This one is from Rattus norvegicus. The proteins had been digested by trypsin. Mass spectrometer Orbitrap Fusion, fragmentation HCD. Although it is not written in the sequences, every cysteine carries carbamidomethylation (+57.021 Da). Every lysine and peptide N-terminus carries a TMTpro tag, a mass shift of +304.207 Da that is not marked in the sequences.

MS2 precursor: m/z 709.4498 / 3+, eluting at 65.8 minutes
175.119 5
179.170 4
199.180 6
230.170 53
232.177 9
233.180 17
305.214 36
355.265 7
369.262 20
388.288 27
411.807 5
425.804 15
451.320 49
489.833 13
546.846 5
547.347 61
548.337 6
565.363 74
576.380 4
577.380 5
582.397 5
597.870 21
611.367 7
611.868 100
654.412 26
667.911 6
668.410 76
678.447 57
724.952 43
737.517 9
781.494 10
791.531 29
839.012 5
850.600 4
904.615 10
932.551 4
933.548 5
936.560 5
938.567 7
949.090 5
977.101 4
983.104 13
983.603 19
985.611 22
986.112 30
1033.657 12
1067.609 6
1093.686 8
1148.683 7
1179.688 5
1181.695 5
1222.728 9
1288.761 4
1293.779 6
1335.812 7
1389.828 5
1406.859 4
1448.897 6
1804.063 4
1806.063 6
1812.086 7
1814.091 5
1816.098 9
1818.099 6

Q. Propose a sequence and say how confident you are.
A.
  KLQDELLLNK, probability 0.99

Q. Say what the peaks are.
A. 305.214: whole tag | 369.262: b1++ | 425.804: b2++ | 451.320: y1+ | 489.833: b3++ | 547.347: b4++ | 548.337: y2-NH3+ | 565.363: y2+ | 611.868: b5++ | 668.410: b6++ | 678.447: y3+ | 724.952: b7++ | 737.517: b1+ | 781.494: b8++ | 791.531: y4+ | 850.600: b2+ | 904.615: y5+ | 1033.657: y6+ | 1093.686: b4+ | 1148.683: y7+ | 1222.728: b5+ | 1335.812: b6+ | 1389.828: y9+ | 1448.897: b7+

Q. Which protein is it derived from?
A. Liprin-alpha-3 (Ppfia3, Q91Z79), residues 471 to 480 (other genes whose proteins hold it: 1).